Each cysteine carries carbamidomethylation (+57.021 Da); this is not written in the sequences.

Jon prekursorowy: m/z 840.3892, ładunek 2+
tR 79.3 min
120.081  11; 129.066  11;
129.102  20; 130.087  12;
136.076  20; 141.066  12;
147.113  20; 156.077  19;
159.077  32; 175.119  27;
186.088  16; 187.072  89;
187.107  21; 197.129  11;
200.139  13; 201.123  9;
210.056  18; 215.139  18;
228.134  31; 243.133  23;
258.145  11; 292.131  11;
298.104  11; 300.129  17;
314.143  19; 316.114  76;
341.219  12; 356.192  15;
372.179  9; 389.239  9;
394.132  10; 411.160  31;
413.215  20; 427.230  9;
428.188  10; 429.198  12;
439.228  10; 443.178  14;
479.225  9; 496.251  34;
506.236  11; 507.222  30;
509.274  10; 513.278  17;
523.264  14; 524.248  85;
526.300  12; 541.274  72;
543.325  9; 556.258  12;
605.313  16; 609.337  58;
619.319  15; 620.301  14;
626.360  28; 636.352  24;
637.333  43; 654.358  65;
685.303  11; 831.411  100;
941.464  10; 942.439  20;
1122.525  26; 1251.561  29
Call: GEEIEYQPESEIEK (prob. 99%)
Elemental formula: C72H110N16O30
Calculated monoisotopic mass: 1678.7574 Da
Error: +3.8 ppm
Bonds covered: 8 of 13
Taxon: Caenorhabditis elegans
Termini: one end was not made by the enzyme
Labelled peaks: 129.102 y(1)-H2O, 130.087 y(1)-NH3, 136.076 immonium Y, 147.113 y(1), 159.077 a(2), 187.072 b(2), 258.145 y(2)-H2O, 298.104 b(3)-H2O, 316.114 b(3), 372.179 internal-EEI, 389.239 y(3), 429.198 b(4), 443.178 internal-PESE, 556.258 internal-PESEI, 605.313 y(5), 685.303 internal-PESEIE, 831.411 y(7), 941.464 y(8)-H2O, 942.439 y(8)-NH3, 1122.525 y(9), 1251.561 y(10)

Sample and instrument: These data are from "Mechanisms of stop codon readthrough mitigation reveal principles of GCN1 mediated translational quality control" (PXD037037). The study's record names Caenorhabditis elegans and Homo sapiens. The protein sample was treated with trypsin for digestion. MS/MS on Q Exactive HF, fragmentation by HCD.